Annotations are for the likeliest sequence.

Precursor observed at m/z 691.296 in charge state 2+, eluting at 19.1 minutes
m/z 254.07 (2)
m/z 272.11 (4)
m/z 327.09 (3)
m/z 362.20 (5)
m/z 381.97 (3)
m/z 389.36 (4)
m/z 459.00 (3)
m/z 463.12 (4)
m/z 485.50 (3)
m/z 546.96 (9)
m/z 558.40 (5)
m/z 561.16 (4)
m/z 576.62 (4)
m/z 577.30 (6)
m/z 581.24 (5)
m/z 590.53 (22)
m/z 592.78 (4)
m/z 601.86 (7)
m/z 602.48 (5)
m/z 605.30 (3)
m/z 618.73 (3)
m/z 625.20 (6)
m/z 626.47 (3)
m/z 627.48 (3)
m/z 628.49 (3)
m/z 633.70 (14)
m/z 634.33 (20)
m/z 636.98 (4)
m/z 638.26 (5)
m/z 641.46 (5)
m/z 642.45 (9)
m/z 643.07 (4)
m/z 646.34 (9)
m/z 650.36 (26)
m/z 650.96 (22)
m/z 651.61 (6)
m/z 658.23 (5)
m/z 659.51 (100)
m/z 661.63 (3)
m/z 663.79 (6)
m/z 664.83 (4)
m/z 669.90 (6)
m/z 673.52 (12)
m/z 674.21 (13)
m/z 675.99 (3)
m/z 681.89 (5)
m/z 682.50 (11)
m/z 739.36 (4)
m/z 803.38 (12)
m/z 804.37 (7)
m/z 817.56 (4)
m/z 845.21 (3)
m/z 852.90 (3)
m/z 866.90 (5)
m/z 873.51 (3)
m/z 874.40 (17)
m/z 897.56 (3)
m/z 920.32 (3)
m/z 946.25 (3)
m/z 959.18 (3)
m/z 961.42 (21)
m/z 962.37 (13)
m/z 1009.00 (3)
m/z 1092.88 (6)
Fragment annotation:
| m/z | ion |
|---|---|
| 362.20 | y(3) +SKK |
| 803.38 | y(6) +YMM(ox) |
| 874.40 | y(7) +A |
| 961.42 | y(8) +S |
| 546.96 | y(9) 2+ +M |
| 590.53 | y(10) 2+ +S |
| 633.70 | y(11) 2+ +S |
| 272.11 | b(3)-H2O |
| 561.16 | b(6)-H2O |
| 682.50 | parent-H2O 2+ |
| 804.37 | y(6) 13C |
| 962.37 | y(8) 13C |
ID: DSSMSAYMM(ox)SKK
P(correct): 0.75
Other possibilities: DSSMSAYM(ox)MSKK (0.25)
Protein match: Heat shock protein 83 (Tb10.26.1080, Q389P1)
Taxon: Trypanosoma brucei
Observed mass: 1380.577 Da

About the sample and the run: Sample origin: Trypanosoma brucei. The study examines whether the Trypanosoma brucei zinc-finger protein UMSBP2 acts as a chromatin remodeler. Proteins binding UMSBP2 were captured from cell lysate on an affinity column carrying UMSBP2, eluted with high salt, separated by SDS-PAGE, and gel bands were identified by LC-MS/MS. Recorded for this sample: material: cell lysate; treatment: affinity pull-down with TbUMSBP2 bait; extract: high-salt eluate, SDS-PAGE gel band, tryptic digest. Proteolytic enzyme: trypsin. The instrument was LTQ Orbitrap, and the fragmentation method was CID. Fragment masses are of low resolution, good to about 0.5 m/z.